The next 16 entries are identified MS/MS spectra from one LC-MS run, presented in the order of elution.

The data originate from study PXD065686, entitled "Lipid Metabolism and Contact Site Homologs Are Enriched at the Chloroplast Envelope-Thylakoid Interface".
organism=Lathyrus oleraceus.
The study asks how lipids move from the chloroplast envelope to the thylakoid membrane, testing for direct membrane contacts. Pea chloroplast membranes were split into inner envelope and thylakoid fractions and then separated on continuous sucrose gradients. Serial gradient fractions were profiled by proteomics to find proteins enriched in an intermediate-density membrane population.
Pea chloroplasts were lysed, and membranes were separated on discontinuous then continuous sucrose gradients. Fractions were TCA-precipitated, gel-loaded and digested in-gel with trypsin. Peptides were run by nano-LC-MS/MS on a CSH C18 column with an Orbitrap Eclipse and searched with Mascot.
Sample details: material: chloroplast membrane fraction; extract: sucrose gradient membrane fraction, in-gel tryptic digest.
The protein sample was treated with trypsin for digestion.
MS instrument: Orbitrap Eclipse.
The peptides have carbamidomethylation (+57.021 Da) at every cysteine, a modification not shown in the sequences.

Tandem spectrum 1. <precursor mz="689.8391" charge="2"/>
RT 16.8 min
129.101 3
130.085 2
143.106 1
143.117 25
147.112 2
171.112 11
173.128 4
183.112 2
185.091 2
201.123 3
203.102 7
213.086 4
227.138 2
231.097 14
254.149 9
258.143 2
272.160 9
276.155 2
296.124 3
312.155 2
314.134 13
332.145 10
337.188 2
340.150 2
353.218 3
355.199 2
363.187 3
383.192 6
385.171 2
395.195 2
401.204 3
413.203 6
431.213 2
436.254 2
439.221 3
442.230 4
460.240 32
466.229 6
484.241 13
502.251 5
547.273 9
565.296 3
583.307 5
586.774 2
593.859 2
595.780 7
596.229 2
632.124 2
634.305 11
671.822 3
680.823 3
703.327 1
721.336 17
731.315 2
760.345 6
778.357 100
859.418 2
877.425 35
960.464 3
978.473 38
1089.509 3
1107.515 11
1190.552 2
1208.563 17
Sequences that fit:
  AVTETVGSSSPSEK [0.99]
Modified residues: none
Elemental formula: C56H95N15O25
Cleavages seen: 12 of 13
Order taken from the database: A1-V2
Identified fragments: 129.101 y1-H2O, 130.085 y1-NH3, 143.117 a2, 147.112 y1, 171.112 b2, 173.128 internal-VT-CO, 183.112 internal-VT-H2O, 185.091 internal-SP, 201.123 internal-VT, 203.102 internal-TE-CO, 213.086 internal-TE-H2O, 231.097 internal-TE, 254.149 b3-H2O, 258.143 y2-H2O, 272.160 b3, 276.155 y2, 296.124 internal-PSE-H2O, 314.134 internal-PSE, 332.145 internal-TET, 363.187 y3, 383.192 b4-H2O, 401.204 b4, 431.213 internal-VTET, 439.221 y9++, 442.230 y4-H2O, 460.240 y4, 484.241 b5-H2O, 502.251 b5, 547.273 y5, 583.307 b6-H2O, 595.780 y12-H2O++, 634.305 y6, 703.327 y7-H2O, 721.336 y7, 760.345 y8-H2O, 778.357 y8, 859.418 y9-H2O, 877.425 y9, 960.464 y10-H2O, 978.473 y10, 1089.509 y11-H2O, 1107.515 y11, 1190.552 y12-H2O, 1208.563 y12

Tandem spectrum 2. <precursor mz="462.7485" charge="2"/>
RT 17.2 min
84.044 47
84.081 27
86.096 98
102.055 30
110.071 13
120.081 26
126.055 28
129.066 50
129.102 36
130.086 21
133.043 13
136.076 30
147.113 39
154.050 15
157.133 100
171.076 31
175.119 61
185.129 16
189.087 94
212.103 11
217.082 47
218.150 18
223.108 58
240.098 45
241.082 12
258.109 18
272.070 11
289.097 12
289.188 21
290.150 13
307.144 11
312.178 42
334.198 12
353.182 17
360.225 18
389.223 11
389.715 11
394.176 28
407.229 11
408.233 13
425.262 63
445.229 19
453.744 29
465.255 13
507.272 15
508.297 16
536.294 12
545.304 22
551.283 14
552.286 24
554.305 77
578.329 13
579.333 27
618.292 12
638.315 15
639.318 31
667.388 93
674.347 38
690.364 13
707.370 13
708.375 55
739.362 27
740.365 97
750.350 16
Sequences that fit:
  EQLELHR [0.99]
Modified residues: none
Elemental formula: C39H65N13O13
Cleavages seen: 5 of 6
Order taken from the database: E1-Q2
Identified fragments: 84.044 Imm-E-H2O, 86.096 Imm-L/I, 102.055 a1, 110.071 Imm-H, 175.119 y1, 240.098 b2-H2O, 241.082 b2-NH3, 258.109 b2, 312.178 y2, 334.198 y5++, 353.182 b3-H2O, 389.223 y6-H2O++, 389.715 y6-NH3++, 408.233 y3-NH3, 425.262 y3, 453.744 p-H2O++, 536.294 y4-H2O, 554.305 y4, 667.388 y5
Further peaks fit a co-eluting peptide: SEEAFAAAK (2+, m/z 462.23): 147.113 y1, 217.082 b2, 218.150 y2, 289.188 y3, 360.225 y4, 578.329 y6, 707.370 y7

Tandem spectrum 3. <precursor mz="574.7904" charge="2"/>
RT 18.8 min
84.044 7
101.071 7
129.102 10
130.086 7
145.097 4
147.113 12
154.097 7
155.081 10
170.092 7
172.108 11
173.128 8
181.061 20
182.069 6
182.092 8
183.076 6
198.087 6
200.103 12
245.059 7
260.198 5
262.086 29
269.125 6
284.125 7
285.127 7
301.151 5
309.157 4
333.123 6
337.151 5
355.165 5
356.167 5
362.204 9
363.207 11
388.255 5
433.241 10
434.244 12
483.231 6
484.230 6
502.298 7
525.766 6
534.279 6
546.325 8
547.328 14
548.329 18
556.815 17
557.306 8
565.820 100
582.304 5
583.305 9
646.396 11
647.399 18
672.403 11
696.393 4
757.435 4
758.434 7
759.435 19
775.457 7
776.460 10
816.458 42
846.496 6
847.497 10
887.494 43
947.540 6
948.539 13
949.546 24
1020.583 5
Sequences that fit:
  NM(ox)AGSVANGALK [0.99]
Modified residues: oxidation on M2
Elemental formula: C46H81N15O17S
Cleavages seen: 8 of 11
Order taken from the database: N1-M2, V6-A7, G9-A10
Identified fragments: 129.102 y1-H2O, 130.086 y1-NH3, 147.113 y1, 198.087 b2-CH4SO, 245.059 b2-NH3, 260.198 y2, 262.086 b2, 269.125 b3-CH4SO, 333.123 b3, 388.255 y4, 502.298 y5, 672.403 y7, 759.435 y8, 816.458 y9, 887.494 y10

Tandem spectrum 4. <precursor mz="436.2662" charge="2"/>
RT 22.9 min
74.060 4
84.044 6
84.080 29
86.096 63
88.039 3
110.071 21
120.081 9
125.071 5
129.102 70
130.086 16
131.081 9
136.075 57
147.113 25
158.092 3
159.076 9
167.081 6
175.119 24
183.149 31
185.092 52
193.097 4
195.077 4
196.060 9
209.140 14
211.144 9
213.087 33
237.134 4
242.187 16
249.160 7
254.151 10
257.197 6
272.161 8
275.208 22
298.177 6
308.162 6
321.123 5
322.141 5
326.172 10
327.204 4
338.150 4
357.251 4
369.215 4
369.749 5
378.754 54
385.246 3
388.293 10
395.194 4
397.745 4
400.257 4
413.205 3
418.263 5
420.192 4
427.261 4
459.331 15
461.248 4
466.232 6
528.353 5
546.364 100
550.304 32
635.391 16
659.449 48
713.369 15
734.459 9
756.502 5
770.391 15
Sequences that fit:
  DPISALKK [0.99]
Modified residues: none
Elemental formula: C39H70N10O12
Cleavages seen: 7 of 7
Order taken from the database: none
Identified fragments: 84.080 Imm-K-NH3, 86.096 Imm-L/I, 88.039 a1, 129.102 y1-H2O, 130.086 y1-NH3, 131.081 internal-SA-CO, 147.113 y1, 159.076 internal-SA, 183.149 internal-PI-CO, 185.092 a2, 195.077 b2-H2O, 211.144 internal-PI, 213.087 b2, 242.187 internal-LK, 254.151 internal-ISA-H2O, 257.197 y2-H2O, 272.161 internal-ISA, 275.208 y2, 298.177 a3, 308.162 b3-H2O, 326.172 b3, 369.215 internal-PISA, 369.749 y7-H2O++, 378.754 y7++, 385.246 internal-ISAL, 388.293 y3, 395.194 b4-H2O, 400.257 internal-SALK, 413.205 b4, 427.261 p-H2O++, 459.331 y4, 466.232 b5-H2O, 528.353 y5-H2O, 546.364 y5, 659.449 y6, 756.502 y7

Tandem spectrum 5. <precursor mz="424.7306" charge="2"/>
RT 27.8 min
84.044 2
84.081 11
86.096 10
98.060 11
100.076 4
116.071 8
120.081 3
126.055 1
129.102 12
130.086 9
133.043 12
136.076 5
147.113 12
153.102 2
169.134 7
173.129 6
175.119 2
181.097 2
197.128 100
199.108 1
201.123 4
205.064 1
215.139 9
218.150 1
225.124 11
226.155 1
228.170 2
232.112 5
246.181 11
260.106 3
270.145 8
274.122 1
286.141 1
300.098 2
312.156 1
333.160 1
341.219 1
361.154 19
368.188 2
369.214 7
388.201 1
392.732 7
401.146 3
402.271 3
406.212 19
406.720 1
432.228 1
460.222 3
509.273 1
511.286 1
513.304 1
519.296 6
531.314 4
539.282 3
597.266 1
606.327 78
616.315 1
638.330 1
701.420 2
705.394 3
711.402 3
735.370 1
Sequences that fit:
  M(ox)GLEGVVK [0.90]
Modified residues: oxidation on M1
Elemental formula: C36H65N9O12S
Cleavages seen: 6 of 7
Order taken from the database: G5-V6
Identified fragments: 84.044 Imm-E-H2O, 84.081 Imm-K-NH3, 86.096 Imm-L/I, 129.102 y1-H2O, 130.086 y1-NH3, 147.113 y1, 205.064 b2, 228.170 y2-H2O, 246.181 y2, 392.732 p-CH4SO++, 402.271 y4, 513.304 y5-H2O, 531.314 y5, 539.282 b6-CH4SO, 701.420 y7

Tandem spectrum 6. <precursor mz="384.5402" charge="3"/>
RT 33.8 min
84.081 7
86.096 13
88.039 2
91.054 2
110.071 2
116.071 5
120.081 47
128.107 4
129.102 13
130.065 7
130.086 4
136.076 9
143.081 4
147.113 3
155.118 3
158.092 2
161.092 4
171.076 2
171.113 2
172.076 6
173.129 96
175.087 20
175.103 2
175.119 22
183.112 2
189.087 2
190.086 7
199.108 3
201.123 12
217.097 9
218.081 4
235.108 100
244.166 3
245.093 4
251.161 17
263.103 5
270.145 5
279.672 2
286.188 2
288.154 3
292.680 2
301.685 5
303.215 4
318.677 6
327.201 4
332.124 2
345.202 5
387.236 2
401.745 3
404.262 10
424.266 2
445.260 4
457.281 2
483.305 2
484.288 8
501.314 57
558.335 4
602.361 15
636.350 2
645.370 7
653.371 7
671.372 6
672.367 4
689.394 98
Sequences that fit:
  DFSISTPTKR [0.99]
Modified residues: none
Elemental formula: C50H82N14O17
Cleavages seen: 8 of 9
Order taken from the database: D1-F2
Identified fragments: 84.081 Imm-K-NH3, 86.096 Imm-L/I, 88.039 a1, 120.081 Imm-F, 158.092 y1-NH3, 161.092 internal-ST-CO, 171.076 internal-ST-H2O, 171.113 internal-TP-CO, 173.129 internal-SI-CO, 175.119 y1, 183.112 internal-SI-H2O, 189.087 internal-ST, 199.108 internal-TP, 201.123 internal-SI, 235.108 a2, 245.093 b2-H2O, 251.161 y4++, 263.103 b2, 270.145 internal-SIS-H2O, 286.188 y2-NH3, 288.154 internal-SIS, 292.680 y5-H2O++, 301.685 y5++, 303.215 y2, 327.201 internal-PTK, 332.124 b3-H2O, 345.202 y6++, 387.236 y3-NH3, 401.745 y7++, 404.262 y3, 445.260 y8++, 483.305 y4-H2O, 484.288 y4-NH3, 501.314 y4, 602.361 y5, 672.367 y6-NH3, 689.394 y6

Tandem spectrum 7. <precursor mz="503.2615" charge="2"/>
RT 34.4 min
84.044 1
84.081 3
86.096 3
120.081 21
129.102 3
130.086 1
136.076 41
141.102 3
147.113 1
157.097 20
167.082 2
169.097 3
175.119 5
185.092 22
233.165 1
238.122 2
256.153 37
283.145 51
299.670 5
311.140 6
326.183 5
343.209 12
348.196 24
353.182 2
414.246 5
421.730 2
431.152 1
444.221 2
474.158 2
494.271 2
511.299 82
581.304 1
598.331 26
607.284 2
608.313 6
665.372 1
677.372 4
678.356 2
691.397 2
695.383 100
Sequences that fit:
  YFPSPAPAR [0.99]
Modified residues: none
Elemental formula: C48H68N12O12
Cleavages seen: 7 of 8
Order taken from the database: P7-A8
Identified fragments: 120.081 Imm-F, 136.076 Imm-Y, 141.102 internal-PA-CO, 157.097 internal-PS-CO, 167.082 internal-PS-H2O, 169.097 internal-PA, 175.119 y1, 185.092 internal-PS, 256.153 y5++, 283.145 a2, 299.670 y6++, 311.140 b2, 326.183 y3-NH3, 343.209 y3, 348.196 y7++, 353.182 internal-PSPA, 414.246 y4, 421.730 y8++, 494.271 y5-NH3, 511.299 y5, 581.304 y6-NH3, 598.331 y6, 677.372 y7-H2O, 678.356 y7-NH3, 695.383 y7

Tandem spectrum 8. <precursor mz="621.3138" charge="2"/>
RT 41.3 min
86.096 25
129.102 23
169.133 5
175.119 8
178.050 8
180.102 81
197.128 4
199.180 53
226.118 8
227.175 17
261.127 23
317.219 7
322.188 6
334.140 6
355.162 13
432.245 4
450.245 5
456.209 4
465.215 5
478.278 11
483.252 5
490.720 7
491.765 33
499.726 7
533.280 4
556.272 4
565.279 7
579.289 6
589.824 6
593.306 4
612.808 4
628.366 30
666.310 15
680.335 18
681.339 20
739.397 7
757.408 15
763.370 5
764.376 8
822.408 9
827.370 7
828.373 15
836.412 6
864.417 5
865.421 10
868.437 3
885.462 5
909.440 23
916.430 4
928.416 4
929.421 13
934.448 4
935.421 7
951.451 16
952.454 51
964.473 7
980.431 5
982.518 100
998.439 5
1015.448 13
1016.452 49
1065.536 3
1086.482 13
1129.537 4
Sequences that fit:
  LLSTM(ox)TEQFR [0.99]
Modified residues: oxidation on M5
Elemental formula: C53H88N14O18S
Cleavages seen: 8 of 9
Order taken from the database: none
Identified fragments: 86.096 Imm-L/I, 175.119 y1, 199.180 a2, 227.175 b2, 322.188 y2, 450.245 y3, 579.289 y4, 680.335 y5, 763.370 y6-CH4SO, 827.370 y6, 864.417 y7-CH4SO, 928.416 y7, 951.451 y8-CH4SO, 1015.448 y8

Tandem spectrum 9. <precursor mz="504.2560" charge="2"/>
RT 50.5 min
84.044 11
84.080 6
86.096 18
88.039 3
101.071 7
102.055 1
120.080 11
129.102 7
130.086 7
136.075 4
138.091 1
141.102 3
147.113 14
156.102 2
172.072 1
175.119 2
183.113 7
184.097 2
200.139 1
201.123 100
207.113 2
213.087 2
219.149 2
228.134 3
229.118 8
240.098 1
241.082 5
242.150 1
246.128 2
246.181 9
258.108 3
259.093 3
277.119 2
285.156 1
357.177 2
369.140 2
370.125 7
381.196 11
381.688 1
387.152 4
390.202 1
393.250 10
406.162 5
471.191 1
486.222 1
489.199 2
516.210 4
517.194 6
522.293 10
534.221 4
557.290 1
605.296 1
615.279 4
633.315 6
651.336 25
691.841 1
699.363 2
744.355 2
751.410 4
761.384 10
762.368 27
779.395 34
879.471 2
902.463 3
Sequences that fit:
  DLQEEFVK [0.99]
Modified residues: none
Elemental formula: C45H70N10O16
Cleavages seen: 6 of 7
Order taken from the database: D1-L2
Identified fragments: 84.044 Imm-E-H2O, 84.080 Imm-K-NH3, 86.096 Imm-L/I, 88.039 a1, 101.071 Imm-Q, 102.055 Imm-E, 120.080 Imm-F, 129.102 y1-H2O, 130.086 y1-NH3, 147.113 y1, 201.123 a2, 229.118 b2, 240.098 internal-QE-H2O, 241.082 internal-EE-H2O, 242.150 internal-LQ, 246.181 y2, 258.108 internal-QE, 259.093 internal-EE, 277.119 internal-EF, 357.177 b3, 369.140 internal-QEE-H2O, 381.196 y6-H2O++, 381.688 y6-NH3++, 387.152 internal-QEE, 390.202 y6++, 393.250 y3, 406.162 internal-EEF, 486.222 b4, 522.293 y4, 534.221 internal-QEEF, 651.336 y5, 761.384 y6-H2O, 762.368 y6-NH3, 779.395 y6

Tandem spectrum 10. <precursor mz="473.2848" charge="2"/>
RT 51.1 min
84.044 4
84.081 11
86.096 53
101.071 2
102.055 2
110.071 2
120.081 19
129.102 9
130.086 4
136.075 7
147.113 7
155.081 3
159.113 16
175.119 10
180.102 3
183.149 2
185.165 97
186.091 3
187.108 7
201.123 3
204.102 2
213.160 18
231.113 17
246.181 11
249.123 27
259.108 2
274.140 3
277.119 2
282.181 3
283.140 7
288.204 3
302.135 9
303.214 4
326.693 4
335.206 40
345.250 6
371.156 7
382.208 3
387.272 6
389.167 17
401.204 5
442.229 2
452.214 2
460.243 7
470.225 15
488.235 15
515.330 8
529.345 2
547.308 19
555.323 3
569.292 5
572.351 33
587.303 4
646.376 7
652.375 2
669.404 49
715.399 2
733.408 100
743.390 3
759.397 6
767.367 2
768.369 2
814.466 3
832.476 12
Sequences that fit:
  LVSVSDVVK [0.99]
Modified residues: none
Elemental formula: C42H76N10O14
Cleavages seen: 7 of 8
Order taken from the database: S5-D6
Identified fragments: 84.081 Imm-K-NH3, 86.096 Imm-L/I, 129.102 y1-H2O, 130.086 y1-NH3, 147.113 y1, 159.113 internal-VS-CO, 185.165 a2, 187.108 internal-VS, 213.160 b2, 246.181 y2, 274.140 internal-SVS, 282.181 b3-H2O, 302.135 internal-VSD, 345.250 y3, 389.167 internal-SVSD, 401.204 internal-VSDV, 547.308 y5, 646.376 y6, 715.399 y7-H2O, 733.408 y7, 814.466 y8-H2O, 832.476 y8
Further peaks fit a co-eluting peptide: EFPGQVLR (2+, m/z 473.26): 175.119 y1, 277.119 b2, 288.204 y2, 387.272 y3, 515.330 y4, 572.351 y5, 669.404 y6

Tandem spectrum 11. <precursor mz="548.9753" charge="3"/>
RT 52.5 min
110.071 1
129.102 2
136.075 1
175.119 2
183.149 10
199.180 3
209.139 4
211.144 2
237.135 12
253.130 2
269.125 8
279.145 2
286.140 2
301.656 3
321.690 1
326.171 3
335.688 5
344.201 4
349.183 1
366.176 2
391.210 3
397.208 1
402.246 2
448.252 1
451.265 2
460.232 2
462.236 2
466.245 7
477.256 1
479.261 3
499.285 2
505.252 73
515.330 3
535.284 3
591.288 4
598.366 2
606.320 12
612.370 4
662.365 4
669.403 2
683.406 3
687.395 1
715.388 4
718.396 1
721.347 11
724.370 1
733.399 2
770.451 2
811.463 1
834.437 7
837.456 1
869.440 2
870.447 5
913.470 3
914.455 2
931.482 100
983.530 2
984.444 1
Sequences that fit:
  KQELLAQTAM(ox)LQVR [0.90]
Modified residues: oxidation on M10
Elemental formula: C70H125N21O22S
Cleavages seen: 9 of 13
Order taken from the database: K1-L4, Q12-V13
Identified fragments: 175.119 y1, 402.246 y3, 448.252 b8-NH3++, 499.285 b4, 515.330 y4, 598.366 y5-CH4SO, 612.370 b5, 662.365 y5, 669.403 y6-CH4SO, 683.406 b6, 733.399 y6, 770.451 y7-CH4SO, 811.463 b7, 834.437 y7
Further peaks fit a co-eluting peptide: HVPGNPIPLDASVSSR (3+, m/z 549.29): 237.135 b2, 349.183 y3, 391.210 b4, 505.252 b5, 535.284 y5, 606.320 y6, 715.388 b7, 721.347 y7, 931.482 y9

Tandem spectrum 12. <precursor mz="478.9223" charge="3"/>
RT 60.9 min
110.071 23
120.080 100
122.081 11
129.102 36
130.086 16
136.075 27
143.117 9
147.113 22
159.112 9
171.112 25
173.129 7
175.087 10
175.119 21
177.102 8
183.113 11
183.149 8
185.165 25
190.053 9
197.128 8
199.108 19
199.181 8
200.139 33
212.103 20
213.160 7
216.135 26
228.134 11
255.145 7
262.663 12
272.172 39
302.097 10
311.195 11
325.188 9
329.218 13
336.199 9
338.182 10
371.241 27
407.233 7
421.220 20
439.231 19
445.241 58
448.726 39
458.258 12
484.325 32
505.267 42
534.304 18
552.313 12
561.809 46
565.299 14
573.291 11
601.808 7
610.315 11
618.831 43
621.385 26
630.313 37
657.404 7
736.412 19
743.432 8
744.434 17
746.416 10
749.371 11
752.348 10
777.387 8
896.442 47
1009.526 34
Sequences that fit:
  TPNLLCDHLVPR [0.99]
Modified residues: only the fixed ones
Elemental formula: C62H103N19O18S
Cleavages seen: 11 of 11
Order taken from the database: none
Identified fragments: 110.071 Imm-H, 171.112 a2, 175.119 y1, 185.165 internal-LV-CO, 197.128 internal-VP, 199.108 b2, 200.139 internal-NL-CO, 212.103 internal-PN, 213.160 internal-LV, 228.134 internal-NL, 255.145 y2-NH3, 272.172 y2, 311.195 y5++, 325.188 internal-PNL, 371.241 y3, 445.241 y11+++, 448.726 y7++, 484.325 y4, 505.267 y8++, 561.809 y9++, 573.291 b10-H2O++, 610.315 y10-NH3++, 618.831 y10++, 621.385 y5, 736.412 y6, 896.442 y7, 1009.526 y8

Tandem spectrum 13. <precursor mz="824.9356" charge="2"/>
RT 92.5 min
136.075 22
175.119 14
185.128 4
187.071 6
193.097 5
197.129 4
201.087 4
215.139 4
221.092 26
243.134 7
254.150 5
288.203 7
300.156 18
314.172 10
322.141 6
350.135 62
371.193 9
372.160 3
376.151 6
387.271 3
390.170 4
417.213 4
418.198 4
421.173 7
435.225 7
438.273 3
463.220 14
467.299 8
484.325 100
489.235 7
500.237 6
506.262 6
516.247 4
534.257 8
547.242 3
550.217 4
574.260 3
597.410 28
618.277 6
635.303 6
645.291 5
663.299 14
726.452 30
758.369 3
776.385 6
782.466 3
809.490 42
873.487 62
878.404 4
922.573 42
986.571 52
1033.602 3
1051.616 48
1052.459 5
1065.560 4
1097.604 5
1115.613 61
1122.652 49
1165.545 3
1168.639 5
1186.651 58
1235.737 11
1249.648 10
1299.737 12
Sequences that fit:
  YGELAEIM(ox)EIPVLR [0.99]
Modified residues: oxidation on M8
Elemental formula: C74H121N17O23S
Cleavages seen: 12 of 13
Order taken from the database: Y1-G2
Identified fragments: 136.075 Imm-Y, 175.119 y1, 185.128 internal-LA, 187.071 internal-GE, 193.097 a2, 197.129 internal-PV, 201.087 internal-AE, 215.139 internal-EL-CO, 221.092 b2, 243.134 internal-EL, 288.203 y2, 300.156 internal-GEL, 314.172 internal-ELA, 322.141 a3, 350.135 b3, 371.193 internal-GELA, 372.160 internal-EIM(ox)-H2O, 387.271 y3, 390.170 internal-EIM(ox), 435.225 a4, 463.220 b4, 467.299 y4-NH3, 484.325 y4, 506.262 a5, 516.247 b5-H2O, 534.257 b5, 597.410 y5, 635.303 a6, 645.291 b6-H2O, 663.299 b6, 726.452 y6, 758.369 b7-H2O, 776.385 b7, 809.490 y7-CH4SO, 873.487 y7, 922.573 y8-CH4SO, 986.571 y8, 1051.616 y9-CH4SO, 1052.459 b9, 1097.604 y9-H2O, 1115.613 y9, 1122.652 y10-CH4SO, 1165.545 b10, 1168.639 y10-H2O, 1186.651 y10, 1235.737 y11-CH4SO, 1299.737 y11

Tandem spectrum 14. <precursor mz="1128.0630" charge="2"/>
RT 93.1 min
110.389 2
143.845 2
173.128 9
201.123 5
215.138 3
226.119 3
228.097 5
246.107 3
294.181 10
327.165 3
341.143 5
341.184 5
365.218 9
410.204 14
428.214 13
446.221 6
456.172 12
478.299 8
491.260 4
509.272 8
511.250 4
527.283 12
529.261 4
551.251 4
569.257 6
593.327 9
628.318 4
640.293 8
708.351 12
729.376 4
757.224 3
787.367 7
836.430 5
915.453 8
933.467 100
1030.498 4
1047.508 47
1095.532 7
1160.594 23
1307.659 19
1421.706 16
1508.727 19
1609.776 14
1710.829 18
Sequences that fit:
  SLTGSVTTSNFLNPQDDLAFK [0.99]
Modified residues: none
Elemental formula: C99H155N25O35
Cleavages seen: 15 of 20
Order taken from the database: S1-L2, T3-S5, P14-Q15, F20-K21
Identified fragments: 173.128 a2, 201.123 b2, 215.138 internal-LT, 226.119 internal-PQ, 228.097 internal-TGS-H2O, 246.107 internal-TGS, 294.181 y2, 341.143 internal-PQD, 341.184 b4-H2O, 365.218 y3, 428.214 b5-H2O, 446.221 b5, 456.172 internal-PQDD, 478.299 y4, 527.283 b6-H2O, 569.257 internal-PQDDL, 593.327 y5, 640.293 internal-PQDDLA, 708.351 y6, 729.376 b8-H2O, 915.453 y8-H2O, 933.467 y8, 1047.508 y9, 1095.532 b11, 1160.594 y10, 1307.659 y11, 1421.706 y12, 1508.727 y13, 1609.776 y14, 1710.829 y15

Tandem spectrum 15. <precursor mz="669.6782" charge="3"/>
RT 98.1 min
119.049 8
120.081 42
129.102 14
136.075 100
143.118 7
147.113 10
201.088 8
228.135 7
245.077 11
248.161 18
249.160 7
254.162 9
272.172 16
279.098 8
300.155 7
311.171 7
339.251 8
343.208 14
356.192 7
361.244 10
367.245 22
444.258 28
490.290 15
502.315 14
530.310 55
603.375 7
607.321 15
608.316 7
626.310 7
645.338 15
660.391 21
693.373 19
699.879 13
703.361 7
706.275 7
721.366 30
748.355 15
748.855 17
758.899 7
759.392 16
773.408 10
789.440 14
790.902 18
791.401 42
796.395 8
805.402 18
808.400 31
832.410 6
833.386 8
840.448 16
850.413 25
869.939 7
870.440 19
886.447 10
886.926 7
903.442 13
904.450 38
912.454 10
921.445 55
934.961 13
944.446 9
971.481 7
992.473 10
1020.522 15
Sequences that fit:
  LNGALLEEFVAENYTAPR [0.99]
Modified residues: none
Elemental formula: C90H139N23O29
Cleavages seen: 11 of 17
Order taken from the database: L1-N2, G3-A4, L5-E8, P17-R18
Identified fragments: 120.081 Imm-F, 136.075 Imm-Y, 228.135 b2, 272.172 y2, 300.155 internal-VAE, 343.208 y3, 356.192 b4, 444.258 y4, 607.321 y5, 721.366 y6, 833.386 y7-NH3, 840.448 b8, 850.413 y7, 903.442 y8-H2O, 921.445 y8, 1020.522 y9
Further peaks fit a co-eluting peptide: RPIYYDEGTRPM(ox)LYDEGLEITK (4+, m/z 669.58): 147.113 y1, 248.161 y2, 254.162 b2, 361.244 y3, 367.245 b3, 490.290 y4, 530.310 b4, 603.375 y5, 660.391 y6, 693.373 b5, 789.440 y7, 808.400 b6

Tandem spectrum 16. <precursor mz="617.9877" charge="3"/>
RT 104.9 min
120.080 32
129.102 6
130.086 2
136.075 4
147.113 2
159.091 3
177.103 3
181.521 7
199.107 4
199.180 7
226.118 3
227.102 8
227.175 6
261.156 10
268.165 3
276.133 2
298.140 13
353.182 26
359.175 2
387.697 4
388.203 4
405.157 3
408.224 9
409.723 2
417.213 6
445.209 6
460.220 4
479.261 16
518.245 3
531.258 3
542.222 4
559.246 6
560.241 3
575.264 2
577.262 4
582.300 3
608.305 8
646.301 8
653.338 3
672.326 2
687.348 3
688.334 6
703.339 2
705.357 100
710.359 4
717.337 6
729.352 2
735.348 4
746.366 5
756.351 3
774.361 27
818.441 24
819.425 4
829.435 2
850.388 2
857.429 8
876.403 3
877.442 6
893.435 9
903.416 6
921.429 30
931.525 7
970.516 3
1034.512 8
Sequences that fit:
  WAM(ox)LGAAGFIIPEAFNK [0.98]
Modified residues: oxidation on M3
Elemental formula: C88H130N20O22S
Cleavages seen: 14 of 16
Order taken from the database: W1-M3
Identified fragments: 120.080 Imm-F, 129.102 y1-H2O, 130.086 y1-NH3, 147.113 y1, 159.091 Imm-W, 199.107 internal-PE-CO, 199.180 internal-II-CO, 227.102 internal-PE, 227.175 internal-II, 261.156 y2, 276.133 internal-AGF, 298.140 internal-PEA, 353.182 y6++, 405.157 b3, 408.224 y3, 409.723 y7++, 445.209 internal-PEAF, 479.261 y4, 518.245 b4, 575.264 b5, 582.300 b6-CH4SO, 608.305 y5, 646.301 b6, 653.338 b7-CH4SO, 687.348 y6-H2O, 688.334 y6-NH3, 705.357 y6, 710.359 b8-CH4SO, 717.337 b7, 746.366 a8, 756.351 b8-H2O, 774.361 b8, 818.441 y7, 857.429 b9-CH4SO, 893.435 a9, 903.416 b9-H2O, 921.429 b9, 931.525 y8, 970.516 b10-CH4SO, 1034.512 b10